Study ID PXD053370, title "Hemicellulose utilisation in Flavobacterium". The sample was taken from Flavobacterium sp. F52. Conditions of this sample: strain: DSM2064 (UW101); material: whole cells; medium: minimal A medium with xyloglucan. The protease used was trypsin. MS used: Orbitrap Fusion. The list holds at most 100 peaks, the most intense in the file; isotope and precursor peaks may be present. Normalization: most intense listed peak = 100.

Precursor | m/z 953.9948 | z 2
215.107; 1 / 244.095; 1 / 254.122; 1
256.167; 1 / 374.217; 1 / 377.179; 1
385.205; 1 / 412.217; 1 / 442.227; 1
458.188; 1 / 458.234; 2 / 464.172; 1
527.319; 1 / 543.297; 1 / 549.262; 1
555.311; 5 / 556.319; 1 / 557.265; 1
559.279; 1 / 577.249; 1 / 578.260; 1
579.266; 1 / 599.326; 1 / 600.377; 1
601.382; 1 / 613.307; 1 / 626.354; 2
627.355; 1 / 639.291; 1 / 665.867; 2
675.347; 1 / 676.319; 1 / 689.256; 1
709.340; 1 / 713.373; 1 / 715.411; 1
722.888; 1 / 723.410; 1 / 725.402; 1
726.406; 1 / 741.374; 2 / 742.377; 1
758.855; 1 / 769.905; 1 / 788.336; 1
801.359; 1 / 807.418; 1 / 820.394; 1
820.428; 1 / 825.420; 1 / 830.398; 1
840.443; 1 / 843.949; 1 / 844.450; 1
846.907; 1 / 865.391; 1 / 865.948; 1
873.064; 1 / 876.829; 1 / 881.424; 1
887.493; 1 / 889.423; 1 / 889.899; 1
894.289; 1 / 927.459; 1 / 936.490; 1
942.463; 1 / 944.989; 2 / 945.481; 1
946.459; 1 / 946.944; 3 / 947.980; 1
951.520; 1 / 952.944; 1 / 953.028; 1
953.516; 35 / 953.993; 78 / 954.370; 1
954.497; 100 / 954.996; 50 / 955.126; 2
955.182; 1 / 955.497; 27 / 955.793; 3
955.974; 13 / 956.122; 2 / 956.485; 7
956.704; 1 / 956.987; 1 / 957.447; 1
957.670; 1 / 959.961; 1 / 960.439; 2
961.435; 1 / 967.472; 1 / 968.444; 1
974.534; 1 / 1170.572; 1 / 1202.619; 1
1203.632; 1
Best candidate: GYNELKDLSTADLIAQR
Estimated probability: 90%
Precursor error: -2.4 ppm
Share of listed intensity explained: 69%
Bond coverage: 10 of 16
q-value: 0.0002
Source protein: Acetyl-coenzyme A carboxylase carboxyl transferase subunit alpha (accA, A0ABY0M121)
Residues the ladder does not order: G1-Y2, N3-E4, T10-A11, A15-R17
Fragment ions: 374.217 [y3], 458.234 [b8-H2O 2+], 464.172 [b4], 549.262 [a5], 577.249 [b5], 600.377 [y5], 601.382 [y5 isotope], 665.867 [y12 2+], 715.411 [y6], 820.394 [b7], 843.949 [y15 2+], 887.493 [y8], 944.989 [prec-H2O 2+], 953.993 [prec 2+], 954.497 [prec 2+ isotope], 954.996 [prec 2+ 2nd isotope], 955.497 [prec 2+ 3rd isotope], 974.534 [y9], 1202.619 [y11], 1203.632 [y11 isotope]